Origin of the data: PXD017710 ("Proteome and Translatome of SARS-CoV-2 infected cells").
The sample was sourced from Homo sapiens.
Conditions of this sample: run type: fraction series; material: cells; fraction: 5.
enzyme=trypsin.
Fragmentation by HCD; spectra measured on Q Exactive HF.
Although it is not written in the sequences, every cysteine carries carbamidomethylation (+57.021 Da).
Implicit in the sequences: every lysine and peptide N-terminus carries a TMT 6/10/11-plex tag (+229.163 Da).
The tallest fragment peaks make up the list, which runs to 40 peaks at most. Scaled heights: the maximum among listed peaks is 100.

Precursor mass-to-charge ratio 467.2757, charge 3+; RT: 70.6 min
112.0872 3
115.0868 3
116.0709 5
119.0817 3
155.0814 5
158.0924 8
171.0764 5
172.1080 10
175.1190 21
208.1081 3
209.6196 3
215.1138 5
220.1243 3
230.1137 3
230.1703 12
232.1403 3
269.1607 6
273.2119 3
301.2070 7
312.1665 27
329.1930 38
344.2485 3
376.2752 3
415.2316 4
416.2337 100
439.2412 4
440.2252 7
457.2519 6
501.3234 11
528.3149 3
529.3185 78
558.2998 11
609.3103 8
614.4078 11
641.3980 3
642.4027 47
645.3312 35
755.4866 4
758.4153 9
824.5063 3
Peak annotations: 175.1190 is y1, 232.1403 is y2, 329.1930 is y3, 457.2519 is y4, 558.2998 is y5, 645.3312 is y6, 758.4153 is y7, 301.2070 is b1, 416.2337 is b2, 529.3185 is b3, 642.4027 is b4, 755.4866 is b5, 158.0924 is y1-17, 215.1138 is y2-17, 312.1665 is y3-17, 439.2412 is y4-18, 440.2252 is y4-17, 824.5063 is b6-18, 273.2119 is a1, 501.3234 is a3, 614.4078 is a4, 155.0814 is int PG, 230.1137 is int TQ, 112.0872 is immonium R-17, 230.1703 is whole tag
Suggested sequence: ADLLLSTQPGR - secure
Modifications: only the fixed ones; Molecular formula: C58[13C]4H107N16[15N]O19; Monoisotopic mass: 1398.8034 Da; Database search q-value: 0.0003; Protein: Amino acid transporter heavy chain SLC3A2 (SLC3A2, P08195); Order not fixed by the main ion series: none